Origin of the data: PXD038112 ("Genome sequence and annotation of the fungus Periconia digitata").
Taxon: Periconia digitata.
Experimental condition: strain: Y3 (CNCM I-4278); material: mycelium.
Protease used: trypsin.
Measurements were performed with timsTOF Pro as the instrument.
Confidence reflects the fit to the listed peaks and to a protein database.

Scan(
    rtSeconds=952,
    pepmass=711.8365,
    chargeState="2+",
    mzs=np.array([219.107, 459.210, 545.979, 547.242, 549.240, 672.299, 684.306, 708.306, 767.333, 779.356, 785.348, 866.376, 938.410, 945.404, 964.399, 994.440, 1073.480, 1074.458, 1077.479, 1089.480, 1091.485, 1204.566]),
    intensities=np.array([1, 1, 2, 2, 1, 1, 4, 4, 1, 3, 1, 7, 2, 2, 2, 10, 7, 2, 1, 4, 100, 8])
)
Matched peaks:
708.306	y5+
779.356	y6+ +A
866.376	y7+ +S
994.440	y9+ +GA
1091.485	y10+ +P
1204.566	y11+ +I
219.107	b2+ +AF
1073.480	y10-H2O+
1074.458	y10-NH3+
Proposed sequence: AFIPGASAYHTC[Carbamidomethyl]K
Chance of being right: 99%
Could also be: nothing close
Chemical formula: C64H95N17O18S | Monoisotopic mass: 1421.6762 Da | Error: -12.4 ppm | Share of listed intensity explained: 86% | Protein: Uncharacterized protein (PDIGIT_LOCUS15170, A0A9W4UV03) | Location: 268-280 | Termini: one end was not made by the enzyme